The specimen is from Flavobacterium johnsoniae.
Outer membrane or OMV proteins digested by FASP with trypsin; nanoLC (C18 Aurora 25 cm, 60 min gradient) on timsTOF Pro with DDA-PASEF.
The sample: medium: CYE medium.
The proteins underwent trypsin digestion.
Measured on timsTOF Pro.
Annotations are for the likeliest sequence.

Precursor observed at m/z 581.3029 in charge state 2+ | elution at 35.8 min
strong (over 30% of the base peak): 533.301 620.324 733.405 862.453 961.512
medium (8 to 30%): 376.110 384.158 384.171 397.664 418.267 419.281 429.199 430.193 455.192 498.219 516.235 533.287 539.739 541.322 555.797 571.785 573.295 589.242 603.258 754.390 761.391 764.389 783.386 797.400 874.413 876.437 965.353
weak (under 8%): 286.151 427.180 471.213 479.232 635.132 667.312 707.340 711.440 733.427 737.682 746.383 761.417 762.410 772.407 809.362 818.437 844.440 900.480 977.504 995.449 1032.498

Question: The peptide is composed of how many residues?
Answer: Length: 11 residues.

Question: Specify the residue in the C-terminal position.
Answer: The residue is lysine (K).

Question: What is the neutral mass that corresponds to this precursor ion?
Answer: 1160.591 Da [(m/z − 1.00728) × 2].

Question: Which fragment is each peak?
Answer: 418.267 = y4+, 533.287 = y5+ +D, 620.324 = y6+ +S, 733.405 = y7+ +I, 862.453 = y8+ +E, 961.512 = y9+ +V, 429.199 = b4+, 844.440 = y8-H2O+

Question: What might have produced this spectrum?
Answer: {"AEVEISDGTIK": "99%"}

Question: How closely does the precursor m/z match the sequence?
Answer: Calculated m/z: 581.3035; error: -1.1 ppm.

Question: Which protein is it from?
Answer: Hydrogenase (BKM63_22915, A0A1J7CJ95), residues 19 to 29.

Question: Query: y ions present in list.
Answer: y4, y5, y6, y7, y8 and y9.

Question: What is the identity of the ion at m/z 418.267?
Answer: The identity of the m/z 418.267 peak is y4+: the last 4 residues (GTIK), charge 1+.